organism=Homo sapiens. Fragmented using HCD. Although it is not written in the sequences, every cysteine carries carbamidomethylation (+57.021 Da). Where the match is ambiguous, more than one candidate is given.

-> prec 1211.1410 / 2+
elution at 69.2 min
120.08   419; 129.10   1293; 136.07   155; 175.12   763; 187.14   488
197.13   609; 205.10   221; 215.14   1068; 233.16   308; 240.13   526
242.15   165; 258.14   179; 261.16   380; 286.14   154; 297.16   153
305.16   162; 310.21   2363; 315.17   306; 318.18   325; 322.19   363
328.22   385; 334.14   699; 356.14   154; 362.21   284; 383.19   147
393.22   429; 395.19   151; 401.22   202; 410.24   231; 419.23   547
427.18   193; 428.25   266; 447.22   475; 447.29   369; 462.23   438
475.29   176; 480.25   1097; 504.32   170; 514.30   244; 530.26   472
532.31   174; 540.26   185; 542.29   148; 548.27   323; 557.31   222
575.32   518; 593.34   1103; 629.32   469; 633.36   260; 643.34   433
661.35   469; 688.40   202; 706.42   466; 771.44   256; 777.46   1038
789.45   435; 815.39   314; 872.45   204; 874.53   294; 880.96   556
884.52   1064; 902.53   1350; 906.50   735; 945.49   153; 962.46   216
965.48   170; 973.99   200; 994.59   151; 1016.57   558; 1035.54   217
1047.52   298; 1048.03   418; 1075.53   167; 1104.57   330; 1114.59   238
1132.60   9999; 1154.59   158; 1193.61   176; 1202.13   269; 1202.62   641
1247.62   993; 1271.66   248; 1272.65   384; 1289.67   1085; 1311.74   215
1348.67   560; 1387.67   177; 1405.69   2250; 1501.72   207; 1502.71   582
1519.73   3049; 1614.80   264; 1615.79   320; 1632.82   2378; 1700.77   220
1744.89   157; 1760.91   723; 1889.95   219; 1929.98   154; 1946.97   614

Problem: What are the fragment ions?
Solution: immonium F = 120.08; y1 = 175.12; a2 = 187.14; b2-H2O = 197.13; int FG = 205.10; b2 = 215.14; int LF-CO = 233.16; int EK-H2O = 240.13; int EK = 258.14; int LF = 261.16; int GEK-H2O = 297.16; y2-NH3 = 305.16; b3-H2O = 310.21; int GEK = 315.17; int LFG = 318.18; y2 = 322.19; b3 = 328.22; int FGE = 334.14; int PEE = 356.14; int TLF = 362.21; y3 = 393.22; int TLFG = 419.23; int PEEA = 427.18; int GEKL = 428.25; int LFGE = 447.22; a4 = 447.29; int FGEK = 462.23; b4 = 475.29; y4 = 480.25; a5 = 504.32; b5-H2O = 514.30; b5 = 532.31; int PEEAI = 540.26; y5 = 593.34; a6 = 633.36; b6-H2O = 643.34; b6 = 661.35; y6 = 706.42; b7-H2O = 771.44; y7 = 777.46; b7 = 789.45; y16-NH3²⁺ = 872.45; a8 = 874.53; y16²⁺ = 880.96; b8-H2O = 884.52; b8 = 902.53; y8 = 906.50; y18-NH3²⁺ = 965.48; y18²⁺ = 973.99; b9 = 1016.57; y9 = 1035.54; y19²⁺ = 1047.52; y19²⁺ 13C = 1048.03; y10-H2O = 1114.59; y10 = 1132.60; y21²⁺ = 1154.59; precursor-H2O²⁺ = 1202.13; precursor-NH3²⁺ = 1202.62; y11 = 1247.62; b12-H2O = 1271.66; b12-NH3 = 1272.65; b12 = 1289.67; y12 = 1348.67; y13-H2O = 1387.67; y13 = 1405.69; y14-H2O = 1501.72; y14-NH3 = 1502.71; y14 = 1519.73; y15-H2O = 1614.80; y15-NH3 = 1615.79; y15 = 1632.82; y16 = 1760.91; y17 = 1889.95; y18 = 1946.97

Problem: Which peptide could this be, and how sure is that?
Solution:
- LTLFGEKLNGTDPEEAILSAFR [0.99]

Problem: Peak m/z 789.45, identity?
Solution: The peak at m/z 789.45 is the ion b7, which here means the first 7 residues (LTLFGEK), charge 1+.